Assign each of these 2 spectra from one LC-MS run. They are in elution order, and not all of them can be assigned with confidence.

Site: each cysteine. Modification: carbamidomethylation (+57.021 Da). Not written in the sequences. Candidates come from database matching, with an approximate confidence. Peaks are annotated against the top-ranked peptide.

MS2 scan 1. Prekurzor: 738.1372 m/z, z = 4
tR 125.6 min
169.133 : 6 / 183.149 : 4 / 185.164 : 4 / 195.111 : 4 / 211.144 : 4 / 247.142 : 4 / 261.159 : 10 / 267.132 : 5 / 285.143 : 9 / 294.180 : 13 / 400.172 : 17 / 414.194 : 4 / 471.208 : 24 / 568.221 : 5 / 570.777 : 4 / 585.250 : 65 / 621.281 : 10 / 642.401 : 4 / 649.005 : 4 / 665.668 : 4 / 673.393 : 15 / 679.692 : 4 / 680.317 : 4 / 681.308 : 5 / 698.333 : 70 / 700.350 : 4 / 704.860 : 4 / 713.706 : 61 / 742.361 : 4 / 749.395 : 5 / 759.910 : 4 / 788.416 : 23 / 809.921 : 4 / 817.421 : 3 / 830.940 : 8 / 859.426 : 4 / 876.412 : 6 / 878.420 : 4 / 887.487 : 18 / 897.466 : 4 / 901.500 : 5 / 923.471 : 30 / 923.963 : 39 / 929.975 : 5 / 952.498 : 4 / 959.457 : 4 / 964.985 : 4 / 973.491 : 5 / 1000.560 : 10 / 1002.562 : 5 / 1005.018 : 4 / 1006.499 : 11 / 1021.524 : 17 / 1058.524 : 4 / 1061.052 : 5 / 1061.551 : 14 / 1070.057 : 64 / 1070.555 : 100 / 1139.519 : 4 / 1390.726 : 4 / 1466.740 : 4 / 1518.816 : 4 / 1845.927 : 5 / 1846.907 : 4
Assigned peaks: 1070.555 [y19++ 13C]; 698.333 [b6]; 585.250 [b5]; 1070.057 [y19++]; 713.706 [y19+++]; 923.471 [y16++]; 471.208 [b4]; 788.416 [y7]; 887.487 [y8]; 1021.524 [y18++]; 400.172 [b3]; 673.393 [y6]; 1061.551 [y19-NH3++]; 294.180 [PPV internal]; 1000.560 [y9]; 621.281 [PPVPDD internal]; 285.143 [b2]; 267.132 [b2-H2O]; 568.221 [b5-NH3]; 1845.927 [y16]; 681.308 [b6-NH3]; 1061.052 [y19-H2O++]; 195.111 [PP internal]; 680.317 [b6-H2O]; 1390.726 [y12]; 1518.816 [y13]; 211.144 [IP internal]; 414.194 [DANL internal]; 759.910 [y13++]; 649.005 [y17+++]; 183.149 [IP-CO internal]; 817.421 [y14++]
Possible sequences: {"(+42.01)-IEDANLIPPVPDDKFQDLVDAVRAEK": "99%"}
Calculated mass: 2948.5131 Da

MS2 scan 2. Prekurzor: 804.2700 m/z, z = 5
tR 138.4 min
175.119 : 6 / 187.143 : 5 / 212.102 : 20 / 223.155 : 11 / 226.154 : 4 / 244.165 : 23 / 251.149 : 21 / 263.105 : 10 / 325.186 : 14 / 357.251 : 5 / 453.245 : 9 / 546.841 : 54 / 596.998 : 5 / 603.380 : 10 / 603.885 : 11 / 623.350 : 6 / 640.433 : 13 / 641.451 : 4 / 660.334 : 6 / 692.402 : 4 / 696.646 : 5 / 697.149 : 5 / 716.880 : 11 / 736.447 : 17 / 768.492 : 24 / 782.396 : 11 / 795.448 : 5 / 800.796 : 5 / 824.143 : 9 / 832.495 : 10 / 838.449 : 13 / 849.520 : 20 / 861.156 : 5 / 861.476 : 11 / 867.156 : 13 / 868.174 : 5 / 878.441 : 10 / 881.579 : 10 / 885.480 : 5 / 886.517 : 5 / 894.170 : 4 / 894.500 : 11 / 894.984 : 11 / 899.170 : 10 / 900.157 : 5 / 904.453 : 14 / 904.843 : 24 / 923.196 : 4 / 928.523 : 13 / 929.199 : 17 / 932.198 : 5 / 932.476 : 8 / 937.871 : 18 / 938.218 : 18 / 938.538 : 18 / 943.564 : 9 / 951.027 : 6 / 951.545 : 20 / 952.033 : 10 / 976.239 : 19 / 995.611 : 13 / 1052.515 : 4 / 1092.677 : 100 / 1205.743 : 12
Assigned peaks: 1092.677 [y10]; 546.841 [y10++]; 768.492 [y7]; 244.165 [y2]; 251.149 [b2]; 212.102 [PN internal]; 951.545 [b16++]; 325.186 [LPN internal]; 838.449 [b14++]; 995.611 [y9]; 640.433 [y6]; 867.156 [b23+++]; 1205.743 [y11]; 223.155 [a2]; 603.885 [y11++ 13C]; 716.880 [b12++]; 894.984 [b15++]; 881.579 [y8]; 603.380 [y11++]; 453.245 [PNIQ internal]; 660.334 [b11++]; 623.350 [PNIQAV internal]; 357.251 [y3]; 596.998 [b15+++]; 800.796 [b21+++]; 226.154 [y2-H2O]
Possible sequences: {"HLQLAIRNDEELN(+0.98)KLLGKVTIAQGGVLPNIQAVLLPK": "70%", "HLQLAIRNDEELNKLLGKVTIAQ(+0.98)GGVLPNIQAVLLPK": "15%"}
The site of the modification is ambiguous.

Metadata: Species sampled: Homo sapiens. The sample: material: monocyte culture supernatant (secretome); method: SDS-PAGE in-gel digest, nanoLC-MS/MS Q Exactive HCD, label-free. Peptides were generated by digestion with trypsin. Note that fragmentation was by HCD.